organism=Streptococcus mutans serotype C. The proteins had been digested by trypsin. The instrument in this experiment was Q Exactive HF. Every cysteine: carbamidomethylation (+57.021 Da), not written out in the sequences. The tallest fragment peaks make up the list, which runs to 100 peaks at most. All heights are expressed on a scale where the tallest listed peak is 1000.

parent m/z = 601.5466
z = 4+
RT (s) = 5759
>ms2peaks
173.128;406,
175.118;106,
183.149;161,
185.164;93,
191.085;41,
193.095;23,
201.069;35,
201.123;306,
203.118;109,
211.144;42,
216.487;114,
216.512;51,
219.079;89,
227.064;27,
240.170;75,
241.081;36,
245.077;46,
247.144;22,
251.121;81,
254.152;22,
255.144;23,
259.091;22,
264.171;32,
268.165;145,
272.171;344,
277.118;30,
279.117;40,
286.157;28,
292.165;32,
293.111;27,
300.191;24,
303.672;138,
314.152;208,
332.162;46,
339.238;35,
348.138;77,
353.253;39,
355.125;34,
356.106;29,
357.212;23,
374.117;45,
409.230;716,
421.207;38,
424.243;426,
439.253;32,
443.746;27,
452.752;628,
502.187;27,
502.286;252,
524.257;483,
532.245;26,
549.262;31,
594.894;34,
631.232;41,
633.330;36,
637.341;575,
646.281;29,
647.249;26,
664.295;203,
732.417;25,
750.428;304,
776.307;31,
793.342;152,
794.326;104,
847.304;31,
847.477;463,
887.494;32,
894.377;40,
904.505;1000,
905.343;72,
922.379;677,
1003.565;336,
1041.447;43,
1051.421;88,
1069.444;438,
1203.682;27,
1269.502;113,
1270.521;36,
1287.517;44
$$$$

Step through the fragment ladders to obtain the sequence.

For precursor m/z 601.5466 and charge 4+: neutral mass 2402.157 Da.

y series, reading in from the C-terminus, initial value water plus a proton (19.018):
y1 175.118: +156.100 = R
y2 272.171: +97.053 = P
y3 409.230: +137.059 = H
y4 524.257: +115.027 = D
y5 637.341: +113.084 = L/I
y6 750.428: +113.087 = L/I
y7 847.477: +97.049 = P
y8 904.505: +57.028 = G
y9 1003.565: +99.060 = V
y11 1203.682: +200.117 = tentatively L/I + S, or T + V, order unknown
Spacing between the final y ion and MH+: 1199.48 = a stretch that the mass alone does not identify

Reading the b ions from the N-terminus, with a proton (1.007) as the start:
b2 292.165: +291.158 = tentatively K + Y, order unknown
b3 421.207: +129.042 = E
b4 549.262: +128.055 = Q
b5 664.295: +115.033 = D
b6 793.342: +129.047 = E
b7 922.379: +129.037 = E
b8 1069.444: +147.065 = F
b10 1287.517: +218.073 = tentatively A + M(+15.99), or M + S, order unknown

From b 1069.444, y 1203.682 and the neutral mass: 131.05 = M
From b 1287.517, y 1203.682 and the neutral mass: 87.03 = S
From b 1287.517, y 1003.565 and the neutral mass: 113.09 = L/I

Combined: [291.158]EQDEEFMSLVGPLLDHPR. These steps give only the mass of each gap. Each L may be isoleucine.

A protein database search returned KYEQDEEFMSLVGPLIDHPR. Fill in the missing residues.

KY weighs 291.158, for the gap of 291.158.
The whole peptide comes to 2402.158 Da, against 2402.157 measured.

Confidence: secure
Fragment matches:
int(SL-CO) 173.128
y1+ 175.118
int(PL-CO) 183.149
int(MS-CO) 191.085
int(MS-H2O) 201.069
int(SL) 201.123
int(PL) 211.144
int(MS) 219.079
int(DE-H2O) 227.064
int(EE-H2O) 241.081
int(DE) 245.077
int(FM-CO) 251.121
int(VGP) 254.152
y2-NH3+ 255.144
int(EE) 259.091
a2+ 264.171
int(GPL) 268.165
y2+ 272.171
int(EF) 277.118
int(FM) 279.117
b2+ 292.165
int(YE) 293.111
int(SLV) 300.191
int(MSL-H2O) 314.152
int(MSL) 332.162
int(DEE-H2O) 356.106
int(SLVG) 357.212
int(DEE) 374.117
y3+ 409.230
b3+ 421.207
y7++ 424.243
int(PLID) 439.253
y8-H2O++ 443.746
y8++ 452.752
y9++ 502.286
y4+ 524.257
b4-NH3+ 532.245
b4+ 549.262
y5+ 637.341
b5-H2O+ 646.281
b5+ 664.295
y6-H2O+ 732.417
y6+ 750.428
b6-NH3+ 776.307
b6+ 793.342
y7+ 847.477
a7+ 894.377
y8+ 904.505
b7-NH3+ 905.343
b7+ 922.379
y9+ 1003.565
a8+ 1041.447
b8+ 1069.444
y11+ 1203.682
b10-H2O+ 1269.502
b10+ 1287.517